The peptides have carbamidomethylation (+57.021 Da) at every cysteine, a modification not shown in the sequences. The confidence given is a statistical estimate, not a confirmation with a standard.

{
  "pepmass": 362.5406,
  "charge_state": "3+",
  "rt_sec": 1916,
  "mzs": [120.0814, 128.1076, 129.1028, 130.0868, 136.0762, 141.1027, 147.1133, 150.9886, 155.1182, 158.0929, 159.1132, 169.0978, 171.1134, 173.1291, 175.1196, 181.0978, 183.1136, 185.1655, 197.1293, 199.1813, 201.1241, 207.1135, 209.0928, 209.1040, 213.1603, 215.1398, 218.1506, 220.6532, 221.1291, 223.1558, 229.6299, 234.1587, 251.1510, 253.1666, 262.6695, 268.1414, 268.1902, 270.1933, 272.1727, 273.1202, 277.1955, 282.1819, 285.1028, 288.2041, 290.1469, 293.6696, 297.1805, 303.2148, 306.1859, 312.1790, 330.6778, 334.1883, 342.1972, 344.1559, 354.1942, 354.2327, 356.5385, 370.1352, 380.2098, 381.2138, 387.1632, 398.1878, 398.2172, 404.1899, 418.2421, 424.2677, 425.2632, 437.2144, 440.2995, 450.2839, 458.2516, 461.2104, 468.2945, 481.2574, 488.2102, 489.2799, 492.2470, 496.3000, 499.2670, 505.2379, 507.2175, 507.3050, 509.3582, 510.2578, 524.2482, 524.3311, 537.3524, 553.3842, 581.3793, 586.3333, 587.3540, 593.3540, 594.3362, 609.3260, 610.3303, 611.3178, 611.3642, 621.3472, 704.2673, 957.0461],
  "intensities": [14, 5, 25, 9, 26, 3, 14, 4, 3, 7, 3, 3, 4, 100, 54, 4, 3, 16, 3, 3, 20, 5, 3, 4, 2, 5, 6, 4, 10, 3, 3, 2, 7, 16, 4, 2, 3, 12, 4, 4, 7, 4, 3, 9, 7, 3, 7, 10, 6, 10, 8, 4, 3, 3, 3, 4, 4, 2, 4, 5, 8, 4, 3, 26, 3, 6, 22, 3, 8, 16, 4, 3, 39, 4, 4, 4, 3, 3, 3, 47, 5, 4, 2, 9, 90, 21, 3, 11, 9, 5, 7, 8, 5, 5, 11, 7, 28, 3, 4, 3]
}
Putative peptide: LRPTITNDR 99%
Modifications: none; Theoretical neutral mass: 1084.5989 Da; Precursor error: +1.0 ppm; Matched intensity: 28%; Backbone bonds with an ion: 6 of 8; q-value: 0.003; Protein: BAR/IMD domain-containing adapter protein 2-like 2 (BAIAP2L2, Q6UXY1); Protein positions: 515-523; Order not fixed by the main ion series: L1-R2, P3-T4
Ion assignments: {"175.1196": "y1", "505.2379": "y4", "468.2945": "b4", "404.1899": "y3", "450.2839": "b4-H2O", "253.1666": "b2-NH3", "270.1933": "b2", "553.3842": "a5", "581.3793": "b5", "440.2995": "a4", "387.1632": "y3-NH3", "158.0929": "y1-NH3", "290.1469": "y2", "488.2102": "y4-NH3", "356.5385": "prec-H2O+++", "273.1202": "y2-NH3"}

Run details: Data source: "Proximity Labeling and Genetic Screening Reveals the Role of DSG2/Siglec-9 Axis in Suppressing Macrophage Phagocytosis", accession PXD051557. The biological source of the sample is Homo sapiens. Conditions of this sample: strain: A375 melanoma cell line; material: cells; extract: streptavidin enrichment of biotinylated proteins. Protease for the digest: trypsin. Which instrument and fragmentation? Q Exactive and HCD.